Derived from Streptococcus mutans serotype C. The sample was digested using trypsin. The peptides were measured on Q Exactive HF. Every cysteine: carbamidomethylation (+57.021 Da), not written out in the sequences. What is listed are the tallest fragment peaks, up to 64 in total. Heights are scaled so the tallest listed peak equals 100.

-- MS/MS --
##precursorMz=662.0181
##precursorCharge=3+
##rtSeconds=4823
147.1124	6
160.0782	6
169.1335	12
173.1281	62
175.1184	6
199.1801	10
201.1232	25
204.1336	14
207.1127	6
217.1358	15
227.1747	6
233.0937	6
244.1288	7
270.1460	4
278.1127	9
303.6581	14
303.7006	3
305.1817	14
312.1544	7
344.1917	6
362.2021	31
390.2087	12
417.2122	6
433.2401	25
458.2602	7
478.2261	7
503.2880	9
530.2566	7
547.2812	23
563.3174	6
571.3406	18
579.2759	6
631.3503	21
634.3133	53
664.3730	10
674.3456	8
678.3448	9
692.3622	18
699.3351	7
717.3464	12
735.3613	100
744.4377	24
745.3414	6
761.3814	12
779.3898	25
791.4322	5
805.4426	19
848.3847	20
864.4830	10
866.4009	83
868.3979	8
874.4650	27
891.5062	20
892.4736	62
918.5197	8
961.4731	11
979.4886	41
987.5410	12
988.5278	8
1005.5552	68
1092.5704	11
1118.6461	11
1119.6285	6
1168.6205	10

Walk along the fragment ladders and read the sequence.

For precursor m/z 662.0181 and charge 3+: neutral mass 1983.032 Da.

y-ion series, C-terminus onward, starting at 19.018 (water plus a proton):
y1 147.1124: +128.0946 = K
y2 204.1336: +57.0212 = G
y3 305.1817: +101.0481 = T
y4 362.2021: +57.0204 = G
y5 433.2401: +71.0380 = A
y6 547.2812: +114.0411 = N
y7 634.3133: +87.0321 = S
y8 735.3613: +101.0480 = T
y9 866.4009: +131.0396 = M
y10 979.4886: +113.0877 = L/I
y11 1092.5704: +113.0818 = L/I
From the final y ion to the full peptide (MH+): 891.47 = unidentified residues

Series: b; read from: N-terminus; start: a proton (1.007):
b2 201.1232: +200.1159 = tentatively L/I + S, or T + V, order unknown
b ion 563.3174: +362.1942 = unidentified residues
b ion 678.3448: +115.0274 = D
b ion 779.3898: +101.0450 = T
b ion 892.4736: +113.0838 = L/I
b ion 1005.5552: +113.0816 = L/I
b ion 1118.6461: +113.0909 = L/I

Combined: (200.1159 Da)(362.1942 Da)DTLLLMTSNAGTGK. These steps give only the mass of each gap. I and L are not distinguished.

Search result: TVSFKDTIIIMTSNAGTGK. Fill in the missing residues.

200.1159 = TV (calculated 200.116)
362.1942 = SFK (calculated 362.195)
Calculated mass 1983.035 Da; observed 1983.032 Da.

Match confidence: 99%
Annotated peaks: 147.11 = y1, 173.13 = a2, 199.18 = internal II-CO, 201.12 = b2, 204.13 = y2, 227.17 = internal II, 233.09 = internal MT, 244.13 = internal KD, 270.15 = b3-H2O, 305.18 = y3, 344.19 = y4-H2O, 362.20 = y4, 417.21 = b4-H2O, 433.24 = y5, 458.26 = internal KDTI, 478.23 = internal SFKD, 503.29 = b9^2, 530.26 = y6-NH3, 547.28 = y6, 563.32 = b5, 634.31 = y7, 678.34 = b6, 717.35 = y8-H2O, 735.36 = y8, 761.38 = b7-H2O, 779.39 = b7, 848.38 = y9-H2O, 864.48 = a8, 866.40 = y9, 874.47 = b8-H2O, 892.47 = b8, 961.47 = y10-H2O, 979.49 = y10, 987.54 = b9-H2O, 988.53 = b9-NH3, 1005.56 = b9, 1092.57 = y11, 1118.65 = b10
Apparently also in the isolation window: GVYNFLQLSQR [z=2] - 175.12 = y1, 390.21 = y3, 631.35 = y5, 744.44 = y6, 891.51 = y7